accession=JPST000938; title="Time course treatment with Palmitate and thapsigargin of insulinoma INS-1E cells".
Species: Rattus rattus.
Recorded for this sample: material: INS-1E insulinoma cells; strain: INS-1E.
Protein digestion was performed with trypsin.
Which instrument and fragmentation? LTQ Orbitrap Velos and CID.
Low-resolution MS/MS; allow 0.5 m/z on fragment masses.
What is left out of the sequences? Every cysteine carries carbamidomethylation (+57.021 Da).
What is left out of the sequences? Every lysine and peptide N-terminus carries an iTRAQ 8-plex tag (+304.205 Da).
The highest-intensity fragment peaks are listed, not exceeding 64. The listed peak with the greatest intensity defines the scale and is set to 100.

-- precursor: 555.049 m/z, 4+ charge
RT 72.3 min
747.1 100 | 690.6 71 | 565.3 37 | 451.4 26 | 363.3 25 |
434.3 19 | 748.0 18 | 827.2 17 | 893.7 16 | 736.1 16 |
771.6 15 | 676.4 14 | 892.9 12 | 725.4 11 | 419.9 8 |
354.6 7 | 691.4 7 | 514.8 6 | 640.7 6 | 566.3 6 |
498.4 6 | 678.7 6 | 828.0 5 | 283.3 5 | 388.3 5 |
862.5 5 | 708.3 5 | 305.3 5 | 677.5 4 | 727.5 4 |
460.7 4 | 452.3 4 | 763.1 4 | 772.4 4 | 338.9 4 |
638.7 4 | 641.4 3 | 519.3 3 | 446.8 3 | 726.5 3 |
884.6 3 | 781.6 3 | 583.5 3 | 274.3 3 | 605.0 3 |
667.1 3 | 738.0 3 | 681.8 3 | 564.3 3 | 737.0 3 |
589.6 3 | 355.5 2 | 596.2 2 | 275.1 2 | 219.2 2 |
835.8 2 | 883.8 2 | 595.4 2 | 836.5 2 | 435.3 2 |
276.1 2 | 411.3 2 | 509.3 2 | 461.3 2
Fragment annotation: [(747.1, "b10++"), (690.6, "b9++"), (565.3, "y2+"), (451.4, "y1+"), (363.3, "y3++"), (434.3, "b1+"), (827.2, "b11++ or y11-H2O++"), (736.1, "y9++"), (771.6, "y10++"), (676.4, "b3+"), (892.9, "y12++"), (725.4, "y3+"), (566.3, "y2+ iso1"), (862.5, "b5+"), (708.3, "y3-NH3+"), (677.5, "b3+ iso1"), (452.3, "y1+ iso1"), (726.5, "y3+ iso1"), (605.0, "y7++"), (435.3, "b1+ iso1")]
Proposed peptide: ELEADFRDVLCNK
Estimated probability: 0.99
Modified residues: only the fixed ones | Chemical formula: C82[13C]14H157N25[15N]2O30S | Calculated monoisotopic mass: 2216.1721 Da | Explained intensity: 68% | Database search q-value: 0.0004